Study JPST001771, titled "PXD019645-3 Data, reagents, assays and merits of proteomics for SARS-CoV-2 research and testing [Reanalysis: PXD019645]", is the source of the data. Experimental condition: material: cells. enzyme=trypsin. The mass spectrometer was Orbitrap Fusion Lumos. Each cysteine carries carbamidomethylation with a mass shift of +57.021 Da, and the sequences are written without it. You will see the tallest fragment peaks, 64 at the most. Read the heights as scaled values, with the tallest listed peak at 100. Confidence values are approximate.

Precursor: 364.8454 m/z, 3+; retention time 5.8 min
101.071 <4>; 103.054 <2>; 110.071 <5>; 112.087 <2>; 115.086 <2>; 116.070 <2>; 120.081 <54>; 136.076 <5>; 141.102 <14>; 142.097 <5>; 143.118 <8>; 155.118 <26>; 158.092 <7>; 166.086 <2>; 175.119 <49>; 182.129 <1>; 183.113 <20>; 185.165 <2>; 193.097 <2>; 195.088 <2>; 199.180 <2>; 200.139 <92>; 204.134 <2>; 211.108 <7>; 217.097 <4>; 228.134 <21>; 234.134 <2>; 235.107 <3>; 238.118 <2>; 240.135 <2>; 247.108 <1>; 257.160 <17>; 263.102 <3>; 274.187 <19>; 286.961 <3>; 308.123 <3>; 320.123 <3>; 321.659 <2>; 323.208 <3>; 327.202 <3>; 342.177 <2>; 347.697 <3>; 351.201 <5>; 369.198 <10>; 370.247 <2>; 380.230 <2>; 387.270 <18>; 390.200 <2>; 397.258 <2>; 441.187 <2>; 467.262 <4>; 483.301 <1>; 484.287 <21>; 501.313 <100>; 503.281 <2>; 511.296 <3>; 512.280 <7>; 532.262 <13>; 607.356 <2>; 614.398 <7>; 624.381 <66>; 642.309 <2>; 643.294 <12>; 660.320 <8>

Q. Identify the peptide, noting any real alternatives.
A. FDGLQYGHR [99%]

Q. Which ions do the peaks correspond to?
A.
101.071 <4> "immonium Q"; 103.054 <2> "n/a"; 110.071 <5> "immonium H"; 112.087 <2> "immonium R-NH3"; 115.086 <2> "n/a"; 116.070 <2> "n/a"; 120.081 <54> "immonium F"; 136.076 <5> "immonium Y"; 141.102 <14> "n/a"; 142.097 <5> "n/a"; 143.118 <8> "n/a"; 155.118 <26> "n/a"; 158.092 <7> "y1-NH3"; 166.086 <2> "n/a"; 175.119 <49> "y1"; 182.129 <1> "n/a"; 183.113 <20> "n/a"; 185.165 <2> "n/a"; 193.097 <2> "n/a"; 195.088 <2> "n/a"; 199.180 <2> "n/a"; 200.139 <92> "n/a"; 204.134 <2> "n/a"; 211.108 <7> "n/a"; 217.097 <4> "n/a"; 228.134 <21> "n/a"; 234.134 <2> "n/a"; 235.107 <3> "a2"; 238.118 <2> "n/a"; 240.135 <2> "n/a"; 247.108 <1> "n/a"; 257.160 <17> "n/a"; 263.102 <3> "b2"; 274.187 <19> "n/a"; 286.961 <3> "n/a"; 308.123 <3> "n/a"; 320.123 <3> "b3"; 321.659 <2> "n/a"; 323.208 <3> "n/a"; 327.202 <3> "n/a"; 342.177 <2> "n/a"; 347.697 <3> "n/a"; 351.201 <5> "n/a"; 369.198 <10> "y3"; 370.247 <2> "n/a"; 380.230 <2> "n/a"; 387.270 <18> "n/a"; 390.200 <2> "n/a"; 397.258 <2> "n/a"; 441.187 <2> "n/a"; 467.262 <4> "n/a"; 483.301 <1> "n/a"; 484.287 <21> "n/a"; 501.313 <100> "n/a"; 503.281 <2> "n/a"; 511.296 <3> "n/a"; 512.280 <7> "n/a"; 532.262 <13> "y4"; 607.356 <2> "n/a"; 614.398 <7> "n/a"; 624.381 <66> "n/a"; 642.309 <2> "n/a"; 643.294 <12> "y5-NH3"; 660.320 <8> "y5"

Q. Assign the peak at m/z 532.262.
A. m/z 532.262 is labelled y4, which refers to the last 4 residues (YGHR), charge 1+.

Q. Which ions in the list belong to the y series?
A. y1, y3, y4 and y5.